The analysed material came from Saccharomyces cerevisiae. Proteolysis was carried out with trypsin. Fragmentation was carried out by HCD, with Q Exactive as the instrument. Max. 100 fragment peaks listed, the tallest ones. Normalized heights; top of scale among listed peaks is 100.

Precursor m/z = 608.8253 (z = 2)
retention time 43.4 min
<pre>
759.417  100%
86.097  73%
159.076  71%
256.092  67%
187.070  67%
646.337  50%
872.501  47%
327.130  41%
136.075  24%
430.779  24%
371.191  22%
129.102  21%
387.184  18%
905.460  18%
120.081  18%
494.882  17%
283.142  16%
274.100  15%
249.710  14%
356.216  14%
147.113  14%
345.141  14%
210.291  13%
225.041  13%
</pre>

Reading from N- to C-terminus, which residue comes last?
The residue is lysine (K).

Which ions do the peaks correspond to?
m/z 147.113: y1 +K
m/z 646.337: y5
m/z 759.417: y6 +I
m/z 872.501: y7 +L
m/z 187.070: b2 +DA
m/z 274.100: b3 +S
m/z 345.141: b4 +A
m/z 129.102: y1-18
m/z 387.184: y3-17
m/z 256.092: b3-18
m/z 327.130: b4-18
m/z 159.076: a2
m/z 356.216: internal LIE
m/z 371.191: internal EIQ
m/z 86.097: immonium L/I

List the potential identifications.
DASALIEIQEK
Probability correct: 99%

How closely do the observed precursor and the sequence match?
Error in ppm: +1.1 (calculated m/z 608.8246).

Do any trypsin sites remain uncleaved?
No, none.

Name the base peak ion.
The ion observed at m/z 759.417 is y6. It represents the last 6 residues (IEIQEK), charge 1+.

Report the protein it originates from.
Protein SST2 (SST2, P11972), residues 687 to 697.